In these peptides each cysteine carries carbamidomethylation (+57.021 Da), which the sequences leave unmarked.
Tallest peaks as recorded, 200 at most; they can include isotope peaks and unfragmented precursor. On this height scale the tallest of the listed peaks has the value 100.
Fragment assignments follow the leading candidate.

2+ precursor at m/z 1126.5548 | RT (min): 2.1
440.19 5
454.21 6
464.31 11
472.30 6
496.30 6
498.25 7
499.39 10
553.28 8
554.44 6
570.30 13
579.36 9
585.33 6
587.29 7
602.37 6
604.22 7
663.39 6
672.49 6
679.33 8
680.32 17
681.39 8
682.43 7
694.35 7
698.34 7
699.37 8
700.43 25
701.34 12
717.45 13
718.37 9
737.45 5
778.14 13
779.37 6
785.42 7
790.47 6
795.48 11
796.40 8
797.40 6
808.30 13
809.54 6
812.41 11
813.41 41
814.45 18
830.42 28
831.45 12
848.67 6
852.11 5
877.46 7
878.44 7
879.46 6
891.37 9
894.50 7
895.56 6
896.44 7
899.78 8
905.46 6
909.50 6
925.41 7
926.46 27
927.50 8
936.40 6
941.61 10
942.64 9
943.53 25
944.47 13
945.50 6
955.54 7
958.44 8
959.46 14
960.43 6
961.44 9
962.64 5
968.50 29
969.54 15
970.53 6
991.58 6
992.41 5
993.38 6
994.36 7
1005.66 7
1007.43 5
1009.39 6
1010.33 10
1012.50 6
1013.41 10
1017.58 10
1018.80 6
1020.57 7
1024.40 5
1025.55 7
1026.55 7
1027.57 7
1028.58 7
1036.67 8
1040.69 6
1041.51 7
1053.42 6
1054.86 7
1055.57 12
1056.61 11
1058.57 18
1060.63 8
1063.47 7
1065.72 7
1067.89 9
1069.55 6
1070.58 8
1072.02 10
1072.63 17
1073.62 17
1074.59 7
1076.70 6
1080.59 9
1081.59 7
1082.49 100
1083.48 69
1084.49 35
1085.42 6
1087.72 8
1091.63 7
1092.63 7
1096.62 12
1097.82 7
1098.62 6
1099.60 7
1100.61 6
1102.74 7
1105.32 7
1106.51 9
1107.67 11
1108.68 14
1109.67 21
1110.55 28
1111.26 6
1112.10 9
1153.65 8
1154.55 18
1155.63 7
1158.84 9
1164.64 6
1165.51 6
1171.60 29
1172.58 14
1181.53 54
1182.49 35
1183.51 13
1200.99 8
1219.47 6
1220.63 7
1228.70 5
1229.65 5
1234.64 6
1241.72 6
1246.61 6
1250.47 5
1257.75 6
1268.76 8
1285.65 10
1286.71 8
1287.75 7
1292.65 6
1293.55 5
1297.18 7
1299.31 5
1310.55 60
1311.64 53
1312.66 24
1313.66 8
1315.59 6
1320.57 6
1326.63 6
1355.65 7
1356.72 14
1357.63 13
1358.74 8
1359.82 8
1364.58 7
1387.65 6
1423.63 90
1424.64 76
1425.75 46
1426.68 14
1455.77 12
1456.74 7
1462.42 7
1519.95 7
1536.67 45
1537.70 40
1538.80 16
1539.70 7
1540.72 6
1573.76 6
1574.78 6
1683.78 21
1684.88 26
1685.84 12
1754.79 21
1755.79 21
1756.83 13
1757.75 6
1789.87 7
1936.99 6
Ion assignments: y4 at 464.31, y5 at 579.36, y6 at 680.32, y7 at 808.30, y8 at 968.50, y9 at 1082.49, y10 at 1181.53, y11 at 1310.55, y12 at 1423.63, y13 at 1536.67, y14 at 1683.78, y15 at 1754.79, b5 at 498.25, y11-H2O at 1292.65, b7-H2O at 698.34, b7-NH3 at 699.37, b8-NH3 at 812.41, b9-NH3 at 925.41, b11-NH3 at 1153.65, y6 M+1 at 681.39, y8 M+1 at 969.54, y9 M+1 at 1083.48, y10 M+1 at 1182.49, y11 M+1 at 1311.64, y12 M+1 at 1424.64, y13 M+1 at 1537.70, y14 M+1 at 1684.88, y15 M+1 at 1755.79
Top candidate: INGNVAFILEVNCQTDFVAK [0.90]
PTMs: only the fixed ones
Elemental formula: C100H158N26O31S
Calculated mass: 2251.1307 Da
Intensity explained: 35%
Neutral mass: 2251.095 Da
Order taken from the database: I1-V5, F17-K20

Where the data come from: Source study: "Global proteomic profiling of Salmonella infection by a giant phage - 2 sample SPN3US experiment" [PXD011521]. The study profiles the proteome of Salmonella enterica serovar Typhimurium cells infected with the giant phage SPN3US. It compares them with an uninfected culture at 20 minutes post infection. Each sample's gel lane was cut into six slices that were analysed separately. Proteins were subjected to digestion with trypsin. Measured on LTQ Orbitrap Velos. Fragment m/z values are accurate only to about 0.5.